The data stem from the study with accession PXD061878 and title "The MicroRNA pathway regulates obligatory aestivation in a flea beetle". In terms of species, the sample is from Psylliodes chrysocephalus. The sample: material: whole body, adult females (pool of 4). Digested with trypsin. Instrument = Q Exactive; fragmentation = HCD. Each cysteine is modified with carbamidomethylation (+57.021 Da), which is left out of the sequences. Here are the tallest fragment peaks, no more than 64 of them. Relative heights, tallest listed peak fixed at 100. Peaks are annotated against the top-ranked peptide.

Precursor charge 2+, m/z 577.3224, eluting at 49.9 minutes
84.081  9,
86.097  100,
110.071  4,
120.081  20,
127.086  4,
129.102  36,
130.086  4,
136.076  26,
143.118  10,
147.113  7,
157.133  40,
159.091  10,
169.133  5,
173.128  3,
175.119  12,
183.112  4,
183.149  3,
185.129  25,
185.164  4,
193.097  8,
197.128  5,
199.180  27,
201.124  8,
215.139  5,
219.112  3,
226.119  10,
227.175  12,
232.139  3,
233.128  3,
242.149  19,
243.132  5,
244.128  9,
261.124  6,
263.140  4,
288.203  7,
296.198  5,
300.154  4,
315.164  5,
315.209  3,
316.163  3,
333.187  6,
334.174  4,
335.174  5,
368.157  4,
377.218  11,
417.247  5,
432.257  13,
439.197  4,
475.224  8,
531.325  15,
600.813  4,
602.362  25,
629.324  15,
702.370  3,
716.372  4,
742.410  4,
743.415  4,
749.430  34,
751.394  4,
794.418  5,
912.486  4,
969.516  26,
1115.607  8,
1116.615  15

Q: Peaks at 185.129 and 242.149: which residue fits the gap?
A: The match is glycine (G): gap 57.020, residue mass 57.021.

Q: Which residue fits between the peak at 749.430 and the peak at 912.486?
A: Subtraction gives 163.056, which matches the residue mass of tyrosine (Y) (163.063).

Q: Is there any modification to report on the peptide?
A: The answer is no.

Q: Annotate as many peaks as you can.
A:
ion	m/z
y1 +R	175.119
y2 +G	232.139
y3 +T	333.187
y4 +V	432.257
y5 +V	531.325
y6 +A	602.362
y7 +F	749.430
y8 +Y	912.486
y9 +G	969.516
b2 +AL	185.129
b3 +G	242.149
y3-NH3	316.163
a2	157.133
VT-CO internal	173.128
VT-H2O internal	183.112
VT internal	201.124
FA internal	219.112
LGY internal	334.174
GYFA internal	439.197
L/I immonium	86.097
F immonium	120.081
Y immonium	136.076

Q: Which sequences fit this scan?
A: ALGYFAVVTGR
Confidence: 99%
Apparently also in the isolation window: ILAADKPYILPDELR, 3+, precursor 576.33. Ions: b2 227.175, y2 288.203, y3 417.247, y5 629.324, y6 742.410, y9 1115.607